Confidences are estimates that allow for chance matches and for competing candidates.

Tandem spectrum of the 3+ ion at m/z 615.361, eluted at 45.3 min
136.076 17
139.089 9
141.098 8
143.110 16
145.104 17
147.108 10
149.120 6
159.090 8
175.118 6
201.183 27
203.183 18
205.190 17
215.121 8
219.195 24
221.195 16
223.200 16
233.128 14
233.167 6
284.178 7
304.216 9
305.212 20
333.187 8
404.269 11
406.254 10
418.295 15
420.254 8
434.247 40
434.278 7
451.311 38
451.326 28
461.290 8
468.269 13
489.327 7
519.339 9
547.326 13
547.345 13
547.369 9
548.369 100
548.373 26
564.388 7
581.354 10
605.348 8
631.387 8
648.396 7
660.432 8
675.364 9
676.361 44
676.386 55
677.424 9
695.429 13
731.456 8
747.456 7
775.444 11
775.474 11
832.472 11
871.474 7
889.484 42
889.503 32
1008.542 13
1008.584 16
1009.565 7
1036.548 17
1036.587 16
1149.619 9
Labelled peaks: [(305.212, "tag ion"), (406.254, "a1"), (434.247, "b1"), (451.311, "y1"), (519.339, "a2"), (547.345, "b2"), (548.369, "y2"), (648.396, "a3"), (676.386, "b3"), (677.424, "y3-H2O"), (695.429, "y3"), (747.456, "a4"), (775.444, "b4"), (832.472, "b5"), (871.474, "b6-H2O"), (889.503, "b6"), (1036.548, "b7"), (1149.619, "b8")]
Rank 1: [+304.2054]-EIEVGGFLFPK[+304.2054]
Confidence: very high
Mods: an iTRAQ 8-plex tag on the N-terminus and an iTRAQ 8-plex tag on K11 | Elemental formula: C74[13C]14H138N18[15N]2O22 | Cleavages seen: 10 of 10 | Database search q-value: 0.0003 | Taxon: Felis catus | Neutral mass: 1843.061 Da

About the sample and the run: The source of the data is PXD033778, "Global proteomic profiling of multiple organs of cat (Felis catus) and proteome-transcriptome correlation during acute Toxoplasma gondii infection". Origin (species): Felis catus. Experimental condition: time: 7 days post-infection. The proteins underwent trypsin digestion. Instrument | TripleTOF 5600.